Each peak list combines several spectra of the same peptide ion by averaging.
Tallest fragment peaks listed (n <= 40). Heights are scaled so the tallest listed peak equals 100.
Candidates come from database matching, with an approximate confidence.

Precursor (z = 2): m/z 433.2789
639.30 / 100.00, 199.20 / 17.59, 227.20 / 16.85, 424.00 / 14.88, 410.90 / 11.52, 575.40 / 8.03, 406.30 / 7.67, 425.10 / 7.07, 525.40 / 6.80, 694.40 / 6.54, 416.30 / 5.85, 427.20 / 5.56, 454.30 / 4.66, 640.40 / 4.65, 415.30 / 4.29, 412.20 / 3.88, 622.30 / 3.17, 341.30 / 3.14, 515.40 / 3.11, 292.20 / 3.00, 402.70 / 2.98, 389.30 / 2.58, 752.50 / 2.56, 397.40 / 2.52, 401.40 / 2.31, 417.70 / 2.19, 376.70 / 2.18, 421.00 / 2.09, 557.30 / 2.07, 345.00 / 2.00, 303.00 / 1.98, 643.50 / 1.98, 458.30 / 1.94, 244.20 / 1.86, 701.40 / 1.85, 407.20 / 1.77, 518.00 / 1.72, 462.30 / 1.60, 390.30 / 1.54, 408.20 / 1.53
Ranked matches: {"IINAPLPK": "very high, 99%"}
Molecular formula: C41H72N10O10 | Share of listed intensity explained: 64% | From protein: SAGA complex/transcription factor TFIID complex subunit Taf6 (taf6, O74462) | Species: Schizosaccharomyces pombe
Labelled peaks: 199.20 a2, 227.20 b2, 244.20 y2, 341.30 b3, 376.70 y7^2+, 412.20 b4, 424.00 precursor-H2O^2+, 454.30 y4, 525.40 y5, 639.30 y6, 640.40 y6 13C, 752.50 y7

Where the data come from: The analysed material came from Schizosaccharomyces pombe. Fragmentation was done with CID. Low-resolution MS/MS; allow 0.5 m/z on fragment masses.